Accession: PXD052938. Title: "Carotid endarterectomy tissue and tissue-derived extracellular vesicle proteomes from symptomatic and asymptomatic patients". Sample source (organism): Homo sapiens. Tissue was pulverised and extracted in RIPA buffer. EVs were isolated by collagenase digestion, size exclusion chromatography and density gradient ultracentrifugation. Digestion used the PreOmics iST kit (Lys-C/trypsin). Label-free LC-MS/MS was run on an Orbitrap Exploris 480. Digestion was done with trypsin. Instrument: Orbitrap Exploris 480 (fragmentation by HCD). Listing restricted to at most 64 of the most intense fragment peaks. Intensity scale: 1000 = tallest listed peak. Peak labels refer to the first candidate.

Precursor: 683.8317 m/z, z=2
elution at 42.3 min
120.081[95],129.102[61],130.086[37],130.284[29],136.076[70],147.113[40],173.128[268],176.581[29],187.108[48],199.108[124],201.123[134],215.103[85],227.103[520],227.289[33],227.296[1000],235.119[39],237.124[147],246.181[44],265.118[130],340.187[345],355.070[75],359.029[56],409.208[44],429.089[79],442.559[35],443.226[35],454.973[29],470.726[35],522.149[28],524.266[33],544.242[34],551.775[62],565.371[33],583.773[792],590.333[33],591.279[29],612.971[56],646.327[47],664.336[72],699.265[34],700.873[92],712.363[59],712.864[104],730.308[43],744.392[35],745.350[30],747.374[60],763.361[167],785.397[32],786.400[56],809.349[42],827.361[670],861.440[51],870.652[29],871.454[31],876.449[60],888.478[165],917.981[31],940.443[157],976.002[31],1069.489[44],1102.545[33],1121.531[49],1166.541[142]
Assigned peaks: y1-H2O = 129.102, y1-NH3 = 130.086, Imm-Y = 136.076, y1 = 147.113, a2 = 173.128, b2 = 201.123, LPE internal = 340.187, b4-H2O = 409.208, y8 2+ = 470.726, y4 = 544.242, y10-CH4SO 2+ = 551.775, y10 2+ = 583.773, y6 = 730.308, y7-CH4SO = 763.361, y7-H2O = 809.349, y7 = 827.361, y8-CH4SO = 876.449, y8 = 940.443, y9 = 1069.489, y10-CH4SO = 1102.545, y10 = 1166.541
Proposed peptides:
#1 SLPELPGEYSM[+15.9949]K | near certain
Molecular formula: C60H95N13O21S | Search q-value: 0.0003 | From protein: Alpha-2-macroglobulin (A2M, P01023) | Species: Homo sapiens | Termini: one end was not made by the enzyme | Order not shown by the fragments: S1-L2, G7-E8, Y9-M11